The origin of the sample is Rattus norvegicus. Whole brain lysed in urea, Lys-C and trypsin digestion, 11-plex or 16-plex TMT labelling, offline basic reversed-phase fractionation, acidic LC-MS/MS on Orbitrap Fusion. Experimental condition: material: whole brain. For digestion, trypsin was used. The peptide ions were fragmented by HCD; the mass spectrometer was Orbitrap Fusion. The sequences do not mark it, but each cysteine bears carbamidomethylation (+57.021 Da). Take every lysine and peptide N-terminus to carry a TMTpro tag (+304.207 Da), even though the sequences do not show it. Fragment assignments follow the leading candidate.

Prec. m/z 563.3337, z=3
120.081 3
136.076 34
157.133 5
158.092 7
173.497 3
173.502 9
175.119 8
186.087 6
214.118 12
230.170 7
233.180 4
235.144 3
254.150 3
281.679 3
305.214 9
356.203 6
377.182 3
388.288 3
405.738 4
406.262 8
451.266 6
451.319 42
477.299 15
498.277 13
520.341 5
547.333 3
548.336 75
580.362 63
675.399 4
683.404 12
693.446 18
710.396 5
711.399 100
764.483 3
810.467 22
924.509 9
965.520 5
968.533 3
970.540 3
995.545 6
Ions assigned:
ion	m/z
imm(Y)	136.076
internal NA-CO	158.092
internal NA	186.087
internal VN	214.118
y2-H2O²⁺	281.679
intact tag	305.214
internal YVN	377.182
b1	406.262
y1	451.319
b2	477.299
a3	520.341
b3	548.336
y2	580.362
a4	683.404
y3	693.446
b4	711.399
y4	764.483
b5	810.467
b6	924.509
b7	995.545
Possible peptides:
* TAAYVNAIEK	0.99
PTMs: only the fixed ones; Molecular formula: C64[13C]14H128N14[15N]4O22; Theoretical neutral mass: 1686.9802 Da; Explained intensity: 82%; Precursor neutral mass: 1686.979 Da; Order not shown by the fragments: none